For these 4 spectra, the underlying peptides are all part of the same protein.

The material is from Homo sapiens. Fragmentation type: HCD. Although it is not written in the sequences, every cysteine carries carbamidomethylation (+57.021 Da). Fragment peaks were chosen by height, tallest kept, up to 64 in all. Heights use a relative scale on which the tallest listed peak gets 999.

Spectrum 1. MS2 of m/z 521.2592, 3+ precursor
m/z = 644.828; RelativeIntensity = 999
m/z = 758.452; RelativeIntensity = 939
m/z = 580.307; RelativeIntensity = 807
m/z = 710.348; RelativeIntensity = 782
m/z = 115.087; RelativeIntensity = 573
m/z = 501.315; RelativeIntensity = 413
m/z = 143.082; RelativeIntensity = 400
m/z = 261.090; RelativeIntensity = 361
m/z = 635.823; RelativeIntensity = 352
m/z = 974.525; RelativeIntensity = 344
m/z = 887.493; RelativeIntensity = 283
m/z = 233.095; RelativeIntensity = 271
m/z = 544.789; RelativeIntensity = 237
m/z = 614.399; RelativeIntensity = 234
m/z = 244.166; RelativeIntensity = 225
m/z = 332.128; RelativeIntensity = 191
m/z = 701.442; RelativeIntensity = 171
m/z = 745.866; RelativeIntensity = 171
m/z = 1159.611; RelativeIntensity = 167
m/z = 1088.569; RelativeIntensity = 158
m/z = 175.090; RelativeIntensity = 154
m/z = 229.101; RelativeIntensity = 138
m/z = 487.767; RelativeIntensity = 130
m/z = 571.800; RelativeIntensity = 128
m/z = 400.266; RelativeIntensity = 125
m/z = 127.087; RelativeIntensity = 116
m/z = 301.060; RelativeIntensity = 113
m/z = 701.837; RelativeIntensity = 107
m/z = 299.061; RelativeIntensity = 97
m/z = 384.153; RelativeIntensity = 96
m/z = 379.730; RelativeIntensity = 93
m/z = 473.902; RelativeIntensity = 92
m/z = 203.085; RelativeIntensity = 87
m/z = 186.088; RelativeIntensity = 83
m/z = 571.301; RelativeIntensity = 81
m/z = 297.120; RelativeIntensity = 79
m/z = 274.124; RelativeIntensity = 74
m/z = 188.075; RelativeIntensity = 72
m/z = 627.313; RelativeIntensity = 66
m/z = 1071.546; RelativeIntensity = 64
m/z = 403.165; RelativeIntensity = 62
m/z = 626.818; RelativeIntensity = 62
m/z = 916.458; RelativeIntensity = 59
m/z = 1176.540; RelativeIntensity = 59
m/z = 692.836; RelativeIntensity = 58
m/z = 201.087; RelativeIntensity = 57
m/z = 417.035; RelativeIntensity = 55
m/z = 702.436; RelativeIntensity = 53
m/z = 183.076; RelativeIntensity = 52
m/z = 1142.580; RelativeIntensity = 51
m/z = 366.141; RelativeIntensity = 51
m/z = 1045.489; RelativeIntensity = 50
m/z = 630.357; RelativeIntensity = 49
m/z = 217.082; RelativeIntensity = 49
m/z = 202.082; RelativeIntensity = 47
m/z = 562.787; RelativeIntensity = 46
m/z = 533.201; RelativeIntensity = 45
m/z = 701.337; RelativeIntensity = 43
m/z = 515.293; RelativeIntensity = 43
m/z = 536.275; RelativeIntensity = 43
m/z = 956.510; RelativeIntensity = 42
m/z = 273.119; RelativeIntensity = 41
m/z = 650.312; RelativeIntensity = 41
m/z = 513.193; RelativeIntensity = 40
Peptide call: AAMEANSEGSLTRPK [confident]
Fragment matches:
m/z = 644.828; RelativeIntensity = 999; annotation = y12++
m/z = 758.452; RelativeIntensity = 939; annotation = y7
m/z = 580.307; RelativeIntensity = 807; annotation = y11++
m/z = 710.348; RelativeIntensity = 782; annotation = y13++
m/z = 115.087; RelativeIntensity = 573; annotation = a2
m/z = 501.315; RelativeIntensity = 413; annotation = y4
m/z = 143.082; RelativeIntensity = 400; annotation = b2
m/z = 261.090; RelativeIntensity = 361; annotation = internal-ME
m/z = 635.823; RelativeIntensity = 352; annotation = y12-H2O++
m/z = 974.525; RelativeIntensity = 344; annotation = y9
m/z = 887.493; RelativeIntensity = 283; annotation = y8
m/z = 233.095; RelativeIntensity = 271; annotation = internal-ME-CO
m/z = 544.789; RelativeIntensity = 237; annotation = y10++
m/z = 614.399; RelativeIntensity = 234; annotation = y5
m/z = 244.166; RelativeIntensity = 225; annotation = y2
m/z = 332.128; RelativeIntensity = 191; annotation = internal-AME
m/z = 701.442; RelativeIntensity = 171; annotation = n/a
m/z = 745.866; RelativeIntensity = 171; annotation = y14++
m/z = 1159.611; RelativeIntensity = 167; annotation = y11
m/z = 1088.569; RelativeIntensity = 158; annotation = y10
m/z = 175.090; RelativeIntensity = 154; annotation = internal-AM-CO
m/z = 229.101; RelativeIntensity = 138; annotation = n/a
m/z = 487.767; RelativeIntensity = 130; annotation = y9++
m/z = 571.800; RelativeIntensity = 128; annotation = y11-NH3++
m/z = 400.266; RelativeIntensity = 125; annotation = y3
m/z = 127.087; RelativeIntensity = 116; annotation = n/a
m/z = 301.060; RelativeIntensity = 113; annotation = n/a
m/z = 701.837; RelativeIntensity = 107; annotation = y13-NH3++
m/z = 299.061; RelativeIntensity = 97; annotation = n/a
m/z = 384.153; RelativeIntensity = 96; annotation = n/a
m/z = 379.730; RelativeIntensity = 93; annotation = y7++
m/z = 473.902; RelativeIntensity = 92; annotation = y13+++
m/z = 203.085; RelativeIntensity = 87; annotation = internal-AM
m/z = 186.088; RelativeIntensity = 83; annotation = internal-AN
m/z = 571.301; RelativeIntensity = 81; annotation = y11-H2O++
m/z = 297.120; RelativeIntensity = 79; annotation = n/a
m/z = 274.124; RelativeIntensity = 74; annotation = b3
m/z = 188.075; RelativeIntensity = 72; annotation = n/a
m/z = 627.313; RelativeIntensity = 66; annotation = n/a
m/z = 1071.546; RelativeIntensity = 64; annotation = y10-NH3
m/z = 403.165; RelativeIntensity = 62; annotation = b4
m/z = 626.818; RelativeIntensity = 62; annotation = n/a
m/z = 916.458; RelativeIntensity = 59; annotation = n/a
m/z = 1176.540; RelativeIntensity = 59; annotation = n/a
m/z = 692.836; RelativeIntensity = 58; annotation = n/a
m/z = 201.087; RelativeIntensity = 57; annotation = internal-EA
m/z = 417.035; RelativeIntensity = 55; annotation = n/a
m/z = 702.436; RelativeIntensity = 53; annotation = n/a
m/z = 183.076; RelativeIntensity = 52; annotation = internal-EA-H2O
m/z = 1142.580; RelativeIntensity = 51; annotation = y11-NH3
m/z = 366.141; RelativeIntensity = 51; annotation = n/a
m/z = 1045.489; RelativeIntensity = 50; annotation = n/a
m/z = 630.357; RelativeIntensity = 49; annotation = n/a
m/z = 217.082; RelativeIntensity = 49; annotation = internal-SE
m/z = 202.082; RelativeIntensity = 47; annotation = internal-NS
m/z = 562.787; RelativeIntensity = 46; annotation = n/a
m/z = 533.201; RelativeIntensity = 45; annotation = n/a
m/z = 701.337; RelativeIntensity = 43; annotation = y13-H2O++
m/z = 515.293; RelativeIntensity = 43; annotation = n/a
m/z = 536.275; RelativeIntensity = 43; annotation = y10-NH3++
m/z = 956.510; RelativeIntensity = 42; annotation = y9-H2O
m/z = 273.119; RelativeIntensity = 41; annotation = internal-ANS
m/z = 650.312; RelativeIntensity = 41; annotation = n/a
m/z = 513.193; RelativeIntensity = 40; annotation = n/a

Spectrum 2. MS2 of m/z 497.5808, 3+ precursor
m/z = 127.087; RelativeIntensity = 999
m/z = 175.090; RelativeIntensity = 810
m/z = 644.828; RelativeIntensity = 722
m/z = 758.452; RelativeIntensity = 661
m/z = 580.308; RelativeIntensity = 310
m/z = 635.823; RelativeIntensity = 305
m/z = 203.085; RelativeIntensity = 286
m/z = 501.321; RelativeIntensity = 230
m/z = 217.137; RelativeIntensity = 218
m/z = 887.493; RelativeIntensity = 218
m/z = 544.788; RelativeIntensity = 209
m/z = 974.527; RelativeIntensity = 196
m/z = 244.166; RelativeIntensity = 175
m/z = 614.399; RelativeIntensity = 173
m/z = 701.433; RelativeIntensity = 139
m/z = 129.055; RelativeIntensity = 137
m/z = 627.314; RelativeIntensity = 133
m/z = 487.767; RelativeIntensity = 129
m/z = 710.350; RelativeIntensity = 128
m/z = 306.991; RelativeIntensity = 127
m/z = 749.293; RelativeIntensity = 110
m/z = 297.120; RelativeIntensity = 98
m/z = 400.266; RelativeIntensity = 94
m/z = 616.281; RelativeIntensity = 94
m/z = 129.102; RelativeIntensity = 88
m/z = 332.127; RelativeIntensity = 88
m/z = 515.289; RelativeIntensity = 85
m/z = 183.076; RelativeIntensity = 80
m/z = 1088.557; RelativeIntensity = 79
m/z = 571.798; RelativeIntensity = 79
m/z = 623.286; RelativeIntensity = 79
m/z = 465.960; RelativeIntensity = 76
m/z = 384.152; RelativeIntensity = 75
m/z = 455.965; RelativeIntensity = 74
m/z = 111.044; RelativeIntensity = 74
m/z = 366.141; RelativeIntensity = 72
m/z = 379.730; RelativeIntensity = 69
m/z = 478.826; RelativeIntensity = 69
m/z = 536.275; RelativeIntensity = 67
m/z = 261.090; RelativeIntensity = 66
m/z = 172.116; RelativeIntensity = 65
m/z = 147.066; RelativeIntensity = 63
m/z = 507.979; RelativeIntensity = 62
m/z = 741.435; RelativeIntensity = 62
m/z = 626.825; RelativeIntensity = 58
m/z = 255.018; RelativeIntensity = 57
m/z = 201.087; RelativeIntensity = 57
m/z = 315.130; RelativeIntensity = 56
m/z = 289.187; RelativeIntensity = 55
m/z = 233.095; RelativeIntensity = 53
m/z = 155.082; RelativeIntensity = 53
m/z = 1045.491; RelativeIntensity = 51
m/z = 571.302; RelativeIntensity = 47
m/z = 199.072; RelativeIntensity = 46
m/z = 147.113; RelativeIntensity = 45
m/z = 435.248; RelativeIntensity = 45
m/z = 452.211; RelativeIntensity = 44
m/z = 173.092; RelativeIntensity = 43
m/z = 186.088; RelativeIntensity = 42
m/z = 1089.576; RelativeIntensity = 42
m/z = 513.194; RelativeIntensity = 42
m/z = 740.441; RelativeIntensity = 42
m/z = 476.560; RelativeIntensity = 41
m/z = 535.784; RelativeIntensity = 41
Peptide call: AMEANSEGSLTRPK [confident]
Fragment matches:
m/z = 127.087; RelativeIntensity = 999; annotation = n/a
m/z = 175.090; RelativeIntensity = 810; annotation = a2
m/z = 644.828; RelativeIntensity = 722; annotation = y12++
m/z = 758.452; RelativeIntensity = 661; annotation = y7
m/z = 580.308; RelativeIntensity = 310; annotation = y11++
m/z = 635.823; RelativeIntensity = 305; annotation = y12-H2O++
m/z = 203.085; RelativeIntensity = 286; annotation = b2
m/z = 501.321; RelativeIntensity = 230; annotation = n/a
m/z = 217.137; RelativeIntensity = 218; annotation = n/a
m/z = 887.493; RelativeIntensity = 218; annotation = y8
m/z = 544.788; RelativeIntensity = 209; annotation = y10++
m/z = 974.527; RelativeIntensity = 196; annotation = y9
m/z = 244.166; RelativeIntensity = 175; annotation = y2
m/z = 614.399; RelativeIntensity = 173; annotation = y5
m/z = 701.433; RelativeIntensity = 139; annotation = y6
m/z = 129.055; RelativeIntensity = 137; annotation = n/a
m/z = 627.314; RelativeIntensity = 133; annotation = n/a
m/z = 487.767; RelativeIntensity = 129; annotation = y9++
m/z = 710.350; RelativeIntensity = 128; annotation = y13++
m/z = 306.991; RelativeIntensity = 127; annotation = n/a
m/z = 749.293; RelativeIntensity = 110; annotation = n/a
m/z = 297.120; RelativeIntensity = 98; annotation = internal-EAN-H2O
m/z = 400.266; RelativeIntensity = 94; annotation = y3
m/z = 616.281; RelativeIntensity = 94; annotation = n/a
m/z = 129.102; RelativeIntensity = 88; annotation = y1-H2O
m/z = 332.127; RelativeIntensity = 88; annotation = b3
m/z = 515.289; RelativeIntensity = 85; annotation = n/a
m/z = 183.076; RelativeIntensity = 80; annotation = internal-EA-H2O
m/z = 1088.557; RelativeIntensity = 79; annotation = n/a
m/z = 571.798; RelativeIntensity = 79; annotation = y11-NH3++
m/z = 623.286; RelativeIntensity = 79; annotation = n/a
m/z = 465.960; RelativeIntensity = 76; annotation = n/a
m/z = 384.152; RelativeIntensity = 75; annotation = n/a
m/z = 455.965; RelativeIntensity = 74; annotation = n/a
m/z = 111.044; RelativeIntensity = 74; annotation = n/a
m/z = 366.141; RelativeIntensity = 72; annotation = n/a
m/z = 379.730; RelativeIntensity = 69; annotation = y7++
m/z = 478.826; RelativeIntensity = 69; annotation = n/a
m/z = 536.275; RelativeIntensity = 67; annotation = y10-NH3++
m/z = 261.090; RelativeIntensity = 66; annotation = internal-ME
m/z = 172.116; RelativeIntensity = 65; annotation = n/a
m/z = 147.066; RelativeIntensity = 63; annotation = n/a
m/z = 507.979; RelativeIntensity = 62; annotation = n/a
m/z = 741.435; RelativeIntensity = 62; annotation = n/a
m/z = 626.825; RelativeIntensity = 58; annotation = n/a
m/z = 255.018; RelativeIntensity = 57; annotation = n/a
m/z = 201.087; RelativeIntensity = 57; annotation = internal-EA
m/z = 315.130; RelativeIntensity = 56; annotation = internal-EAN
m/z = 289.187; RelativeIntensity = 55; annotation = n/a
m/z = 233.095; RelativeIntensity = 53; annotation = internal-ME-CO
m/z = 155.082; RelativeIntensity = 53; annotation = n/a
m/z = 1045.491; RelativeIntensity = 51; annotation = n/a
m/z = 571.302; RelativeIntensity = 47; annotation = y11-H2O++
m/z = 199.072; RelativeIntensity = 46; annotation = n/a
m/z = 147.113; RelativeIntensity = 45; annotation = y1
m/z = 435.248; RelativeIntensity = 45; annotation = y8-H2O++
m/z = 452.211; RelativeIntensity = 44; annotation = n/a
m/z = 173.092; RelativeIntensity = 43; annotation = internal-EA-CO
m/z = 186.088; RelativeIntensity = 42; annotation = internal-AN
m/z = 1089.576; RelativeIntensity = 42; annotation = n/a
m/z = 513.194; RelativeIntensity = 42; annotation = n/a
m/z = 740.441; RelativeIntensity = 42; annotation = y7-H2O
m/z = 476.560; RelativeIntensity = 41; annotation = n/a
m/z = 535.784; RelativeIntensity = 41; annotation = y10-H2O++

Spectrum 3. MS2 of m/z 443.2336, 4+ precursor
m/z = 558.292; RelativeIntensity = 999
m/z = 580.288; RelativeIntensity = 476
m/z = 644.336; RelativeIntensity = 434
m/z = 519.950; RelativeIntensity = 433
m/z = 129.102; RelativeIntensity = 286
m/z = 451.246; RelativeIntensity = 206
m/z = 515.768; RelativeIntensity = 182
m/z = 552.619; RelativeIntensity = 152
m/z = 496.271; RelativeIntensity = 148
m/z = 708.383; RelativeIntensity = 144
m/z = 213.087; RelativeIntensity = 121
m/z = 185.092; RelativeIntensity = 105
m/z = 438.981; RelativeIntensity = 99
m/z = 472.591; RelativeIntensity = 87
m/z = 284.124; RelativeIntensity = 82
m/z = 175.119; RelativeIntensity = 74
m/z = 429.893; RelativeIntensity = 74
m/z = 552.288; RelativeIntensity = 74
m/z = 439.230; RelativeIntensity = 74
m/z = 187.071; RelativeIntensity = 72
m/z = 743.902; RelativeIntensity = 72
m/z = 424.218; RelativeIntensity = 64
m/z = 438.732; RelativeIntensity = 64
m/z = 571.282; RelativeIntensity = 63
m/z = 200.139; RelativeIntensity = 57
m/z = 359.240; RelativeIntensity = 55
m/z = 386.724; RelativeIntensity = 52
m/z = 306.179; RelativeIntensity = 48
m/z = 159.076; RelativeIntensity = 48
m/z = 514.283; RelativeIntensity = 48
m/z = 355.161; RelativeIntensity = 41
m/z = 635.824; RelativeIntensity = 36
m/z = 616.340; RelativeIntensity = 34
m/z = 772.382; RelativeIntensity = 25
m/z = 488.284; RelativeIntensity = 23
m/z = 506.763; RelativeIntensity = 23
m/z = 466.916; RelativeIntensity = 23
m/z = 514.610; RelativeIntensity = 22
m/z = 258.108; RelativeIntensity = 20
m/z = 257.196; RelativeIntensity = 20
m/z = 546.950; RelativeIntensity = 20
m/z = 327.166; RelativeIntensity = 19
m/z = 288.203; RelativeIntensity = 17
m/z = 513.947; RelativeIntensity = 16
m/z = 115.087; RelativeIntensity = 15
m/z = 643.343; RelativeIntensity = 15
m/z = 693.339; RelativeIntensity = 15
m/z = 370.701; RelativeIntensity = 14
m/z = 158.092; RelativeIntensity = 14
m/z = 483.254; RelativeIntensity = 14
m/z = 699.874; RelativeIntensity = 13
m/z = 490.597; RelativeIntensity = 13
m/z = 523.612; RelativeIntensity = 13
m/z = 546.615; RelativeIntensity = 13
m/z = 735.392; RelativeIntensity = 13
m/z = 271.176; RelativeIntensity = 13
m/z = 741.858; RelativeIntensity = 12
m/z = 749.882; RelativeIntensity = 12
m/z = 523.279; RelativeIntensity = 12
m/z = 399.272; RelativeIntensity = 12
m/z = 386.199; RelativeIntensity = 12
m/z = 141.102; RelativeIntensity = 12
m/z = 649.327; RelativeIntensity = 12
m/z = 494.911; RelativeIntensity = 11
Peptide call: PDAAKKEEERQEALR [confident]
Fragment matches:
m/z = 558.292; RelativeIntensity = 999; annotation = y14+++
m/z = 580.288; RelativeIntensity = 476; annotation = y9++
m/z = 644.336; RelativeIntensity = 434; annotation = y10++
m/z = 519.950; RelativeIntensity = 433; annotation = y13+++
m/z = 129.102; RelativeIntensity = 286; annotation = n/a
m/z = 451.246; RelativeIntensity = 206; annotation = y7++
m/z = 515.768; RelativeIntensity = 182; annotation = y8++
m/z = 552.619; RelativeIntensity = 152; annotation = n/a
m/z = 496.271; RelativeIntensity = 148; annotation = y12+++
m/z = 708.383; RelativeIntensity = 144; annotation = y11++
m/z = 213.087; RelativeIntensity = 121; annotation = b2
m/z = 185.092; RelativeIntensity = 105; annotation = a2
m/z = 438.981; RelativeIntensity = 99; annotation = p-NH3++++
m/z = 472.591; RelativeIntensity = 87; annotation = y11+++
m/z = 284.124; RelativeIntensity = 82; annotation = b3
m/z = 175.119; RelativeIntensity = 74; annotation = y1
m/z = 429.893; RelativeIntensity = 74; annotation = y10+++
m/z = 552.288; RelativeIntensity = 74; annotation = n/a
m/z = 439.230; RelativeIntensity = 74; annotation = p-NH3++++ isotope
m/z = 187.071; RelativeIntensity = 72; annotation = internal-DA
m/z = 743.902; RelativeIntensity = 72; annotation = y12++
m/z = 424.218; RelativeIntensity = 64; annotation = n/a
m/z = 438.732; RelativeIntensity = 64; annotation = p-H2O++++
m/z = 571.282; RelativeIntensity = 63; annotation = y9-H2O++
m/z = 200.139; RelativeIntensity = 57; annotation = internal-AK
m/z = 359.240; RelativeIntensity = 55; annotation = y3
m/z = 386.724; RelativeIntensity = 52; annotation = y6++
m/z = 306.179; RelativeIntensity = 48; annotation = b6++
m/z = 159.076; RelativeIntensity = 48; annotation = internal-DA-CO
m/z = 514.283; RelativeIntensity = 48; annotation = n/a
m/z = 355.161; RelativeIntensity = 41; annotation = b4
m/z = 635.824; RelativeIntensity = 36; annotation = y10-NH3++
m/z = 616.340; RelativeIntensity = 34; annotation = y5
m/z = 772.382; RelativeIntensity = 25; annotation = n/a
m/z = 488.284; RelativeIntensity = 23; annotation = y4
m/z = 506.763; RelativeIntensity = 23; annotation = y8-H2O++
m/z = 466.916; RelativeIntensity = 23; annotation = n/a
m/z = 514.610; RelativeIntensity = 22; annotation = n/a
m/z = 258.108; RelativeIntensity = 20; annotation = internal-QE
m/z = 257.196; RelativeIntensity = 20; annotation = internal-KK
m/z = 546.950; RelativeIntensity = 20; annotation = n/a
m/z = 327.166; RelativeIntensity = 19; annotation = a4
m/z = 288.203; RelativeIntensity = 17; annotation = y2
m/z = 513.947; RelativeIntensity = 16; annotation = n/a
m/z = 115.087; RelativeIntensity = 15; annotation = n/a
m/z = 643.343; RelativeIntensity = 15; annotation = n/a
m/z = 693.339; RelativeIntensity = 15; annotation = n/a
m/z = 370.701; RelativeIntensity = 14; annotation = b7++
m/z = 158.092; RelativeIntensity = 14; annotation = y1-NH3
m/z = 483.254; RelativeIntensity = 14; annotation = b5
m/z = 699.874; RelativeIntensity = 13; annotation = y11-NH3++
m/z = 490.597; RelativeIntensity = 13; annotation = n/a
m/z = 523.612; RelativeIntensity = 13; annotation = n/a
m/z = 546.615; RelativeIntensity = 13; annotation = n/a
m/z = 735.392; RelativeIntensity = 13; annotation = y12-NH3++
m/z = 271.176; RelativeIntensity = 13; annotation = y2-NH3
m/z = 741.858; RelativeIntensity = 12; annotation = b13++
m/z = 749.882; RelativeIntensity = 12; annotation = n/a
m/z = 523.279; RelativeIntensity = 12; annotation = n/a
m/z = 399.272; RelativeIntensity = 12; annotation = internal-AAKK
m/z = 386.199; RelativeIntensity = 12; annotation = n/a
m/z = 141.102; RelativeIntensity = 12; annotation = n/a
m/z = 649.327; RelativeIntensity = 12; annotation = n/a
m/z = 494.911; RelativeIntensity = 11; annotation = b13+++

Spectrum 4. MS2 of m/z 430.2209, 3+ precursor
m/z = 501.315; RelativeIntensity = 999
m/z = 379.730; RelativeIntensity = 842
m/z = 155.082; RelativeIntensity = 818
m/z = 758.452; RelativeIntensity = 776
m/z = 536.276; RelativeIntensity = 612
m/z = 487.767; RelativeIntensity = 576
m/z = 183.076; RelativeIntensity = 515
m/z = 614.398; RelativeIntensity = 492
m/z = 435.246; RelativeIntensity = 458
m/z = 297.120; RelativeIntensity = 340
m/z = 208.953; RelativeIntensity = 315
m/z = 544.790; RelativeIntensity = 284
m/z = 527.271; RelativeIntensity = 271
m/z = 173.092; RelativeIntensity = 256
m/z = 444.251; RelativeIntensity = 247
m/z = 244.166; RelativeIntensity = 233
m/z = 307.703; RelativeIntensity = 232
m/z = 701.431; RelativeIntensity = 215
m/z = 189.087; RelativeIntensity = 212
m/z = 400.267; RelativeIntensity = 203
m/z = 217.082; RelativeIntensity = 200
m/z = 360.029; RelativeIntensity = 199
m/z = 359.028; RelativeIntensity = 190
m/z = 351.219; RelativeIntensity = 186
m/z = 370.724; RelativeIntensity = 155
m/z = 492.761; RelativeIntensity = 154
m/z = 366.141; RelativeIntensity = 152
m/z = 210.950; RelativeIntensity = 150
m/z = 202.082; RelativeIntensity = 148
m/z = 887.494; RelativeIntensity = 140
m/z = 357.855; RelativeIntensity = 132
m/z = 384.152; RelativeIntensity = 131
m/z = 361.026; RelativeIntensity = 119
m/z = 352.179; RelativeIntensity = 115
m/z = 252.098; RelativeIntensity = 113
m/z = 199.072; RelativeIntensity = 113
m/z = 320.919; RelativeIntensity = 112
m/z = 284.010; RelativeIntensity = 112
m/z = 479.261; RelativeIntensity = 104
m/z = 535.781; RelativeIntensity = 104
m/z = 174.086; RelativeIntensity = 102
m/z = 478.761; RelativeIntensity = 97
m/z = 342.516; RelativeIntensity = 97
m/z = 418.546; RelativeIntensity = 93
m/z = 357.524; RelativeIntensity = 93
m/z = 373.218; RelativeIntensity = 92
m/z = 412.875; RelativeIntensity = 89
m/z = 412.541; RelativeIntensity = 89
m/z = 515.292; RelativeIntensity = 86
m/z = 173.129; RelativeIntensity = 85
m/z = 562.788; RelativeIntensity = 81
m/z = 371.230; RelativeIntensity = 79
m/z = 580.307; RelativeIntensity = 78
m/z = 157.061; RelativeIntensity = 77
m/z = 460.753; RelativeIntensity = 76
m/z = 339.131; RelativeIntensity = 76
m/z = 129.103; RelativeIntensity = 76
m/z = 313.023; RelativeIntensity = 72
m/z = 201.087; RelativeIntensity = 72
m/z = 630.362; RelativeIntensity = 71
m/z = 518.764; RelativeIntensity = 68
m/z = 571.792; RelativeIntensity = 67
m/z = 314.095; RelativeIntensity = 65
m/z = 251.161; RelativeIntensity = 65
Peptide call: EANSEGSLTRPK [confident]
Fragment matches:
m/z = 501.315; RelativeIntensity = 999; annotation = y4
m/z = 379.730; RelativeIntensity = 842; annotation = y7++
m/z = 155.082; RelativeIntensity = 818; annotation = n/a
m/z = 758.452; RelativeIntensity = 776; annotation = y7
m/z = 536.276; RelativeIntensity = 612; annotation = y10-NH3++
m/z = 487.767; RelativeIntensity = 576; annotation = y9++
m/z = 183.076; RelativeIntensity = 515; annotation = b2-H2O
m/z = 614.398; RelativeIntensity = 492; annotation = y5
m/z = 435.246; RelativeIntensity = 458; annotation = y8-H2O++
m/z = 297.120; RelativeIntensity = 340; annotation = b3-H2O
m/z = 208.953; RelativeIntensity = 315; annotation = n/a
m/z = 544.790; RelativeIntensity = 284; annotation = y10++
m/z = 527.271; RelativeIntensity = 271; annotation = n/a
m/z = 173.092; RelativeIntensity = 256; annotation = a2
m/z = 444.251; RelativeIntensity = 247; annotation = y8++
m/z = 244.166; RelativeIntensity = 233; annotation = y2
m/z = 307.703; RelativeIntensity = 232; annotation = y5++
m/z = 701.431; RelativeIntensity = 215; annotation = y6
m/z = 189.087; RelativeIntensity = 212; annotation = internal-SE-CO
m/z = 400.267; RelativeIntensity = 203; annotation = y3
m/z = 217.082; RelativeIntensity = 200; annotation = internal-SE
m/z = 360.029; RelativeIntensity = 199; annotation = n/a
m/z = 359.028; RelativeIntensity = 190; annotation = n/a
m/z = 351.219; RelativeIntensity = 186; annotation = y6++
m/z = 370.724; RelativeIntensity = 155; annotation = y7-H2O++
m/z = 492.761; RelativeIntensity = 154; annotation = n/a
m/z = 366.141; RelativeIntensity = 152; annotation = n/a
m/z = 210.950; RelativeIntensity = 150; annotation = n/a
m/z = 202.082; RelativeIntensity = 148; annotation = internal-NS
m/z = 887.494; RelativeIntensity = 140; annotation = y8
m/z = 357.855; RelativeIntensity = 132; annotation = n/a
m/z = 384.152; RelativeIntensity = 131; annotation = b4-H2O
m/z = 361.026; RelativeIntensity = 119; annotation = n/a
m/z = 352.179; RelativeIntensity = 115; annotation = n/a
m/z = 252.098; RelativeIntensity = 113; annotation = n/a
m/z = 199.072; RelativeIntensity = 113; annotation = internal-SE-H2O
m/z = 320.919; RelativeIntensity = 112; annotation = n/a
m/z = 284.010; RelativeIntensity = 112; annotation = n/a
m/z = 479.261; RelativeIntensity = 104; annotation = y9-H2O++ isotope
m/z = 535.781; RelativeIntensity = 104; annotation = y10-H2O++
m/z = 174.086; RelativeIntensity = 102; annotation = internal-NS-CO
m/z = 478.761; RelativeIntensity = 97; annotation = y9-H2O++
m/z = 342.516; RelativeIntensity = 97; annotation = n/a
m/z = 418.546; RelativeIntensity = 93; annotation = n/a
m/z = 357.524; RelativeIntensity = 93; annotation = n/a
m/z = 373.218; RelativeIntensity = 92; annotation = n/a
m/z = 412.875; RelativeIntensity = 89; annotation = n/a
m/z = 412.541; RelativeIntensity = 89; annotation = n/a
m/z = 515.292; RelativeIntensity = 86; annotation = n/a
m/z = 173.129; RelativeIntensity = 85; annotation = n/a
m/z = 562.788; RelativeIntensity = 81; annotation = n/a
m/z = 371.230; RelativeIntensity = 79; annotation = n/a
m/z = 580.307; RelativeIntensity = 78; annotation = y11++
m/z = 157.061; RelativeIntensity = 77; annotation = n/a
m/z = 460.753; RelativeIntensity = 76; annotation = n/a
m/z = 339.131; RelativeIntensity = 76; annotation = n/a
m/z = 129.103; RelativeIntensity = 76; annotation = y1-H2O
m/z = 313.023; RelativeIntensity = 72; annotation = n/a
m/z = 201.087; RelativeIntensity = 72; annotation = b2
m/z = 630.362; RelativeIntensity = 71; annotation = n/a
m/z = 518.764; RelativeIntensity = 68; annotation = n/a
m/z = 571.792; RelativeIntensity = 67; annotation = y11-NH3++
m/z = 314.095; RelativeIntensity = 65; annotation = n/a
m/z = 251.161; RelativeIntensity = 65; annotation = y4++

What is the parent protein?
Complexin-1 (CPLX1, O14810).

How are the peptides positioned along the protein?
PDAAKKEEERQEALR (28-42), AAMEANSEGSLTRPK (84-98), AMEANSEGSLTRPK (85-98), EANSEGSLTRPK (87-98).

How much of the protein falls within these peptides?
30 out of 134 residues (22%).